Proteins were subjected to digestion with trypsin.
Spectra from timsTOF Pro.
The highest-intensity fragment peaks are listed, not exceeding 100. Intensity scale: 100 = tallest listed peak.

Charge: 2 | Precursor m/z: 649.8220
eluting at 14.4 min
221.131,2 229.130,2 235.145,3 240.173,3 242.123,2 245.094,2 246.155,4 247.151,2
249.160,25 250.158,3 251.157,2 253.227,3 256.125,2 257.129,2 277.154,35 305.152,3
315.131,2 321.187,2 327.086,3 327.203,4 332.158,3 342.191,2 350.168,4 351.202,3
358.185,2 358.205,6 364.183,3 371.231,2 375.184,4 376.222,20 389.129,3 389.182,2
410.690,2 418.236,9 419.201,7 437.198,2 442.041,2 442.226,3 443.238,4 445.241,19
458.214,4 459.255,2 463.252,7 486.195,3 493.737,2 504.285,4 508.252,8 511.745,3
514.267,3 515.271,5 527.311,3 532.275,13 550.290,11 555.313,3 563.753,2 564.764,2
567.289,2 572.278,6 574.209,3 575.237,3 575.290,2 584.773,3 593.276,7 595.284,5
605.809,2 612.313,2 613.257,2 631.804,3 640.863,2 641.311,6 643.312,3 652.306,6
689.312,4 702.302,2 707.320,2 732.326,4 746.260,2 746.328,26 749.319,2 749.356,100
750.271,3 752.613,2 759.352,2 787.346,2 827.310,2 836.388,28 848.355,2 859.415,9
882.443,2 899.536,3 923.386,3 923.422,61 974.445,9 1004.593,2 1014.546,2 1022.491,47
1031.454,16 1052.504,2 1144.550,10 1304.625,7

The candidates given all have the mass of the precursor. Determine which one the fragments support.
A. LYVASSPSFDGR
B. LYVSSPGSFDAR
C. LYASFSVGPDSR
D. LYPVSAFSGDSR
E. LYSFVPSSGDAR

Option: B; peptide: LYVSSPGSFDAR.

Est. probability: 0.99
Marked peaks:
ion	m/z
y2-NH3	229.130
y2	246.155
a2	249.160
b2	277.154
int(YVS-H2O)	332.158
int(YVS)	350.168
y7 2+	375.184
b3	376.222
int(PGSF)	389.182
b4-H2O	445.241
b4	463.252
y4	508.252
y10 2+	511.745
b5-H2O	532.275
b5	550.290
y11-NH3 2+	584.773
y11 2+	593.276
y5	595.284
precursor-NH3 2+	641.311
y6	652.306
y7-NH3	732.326
y7	749.356
y8	836.388
y9	923.422
y10	1022.491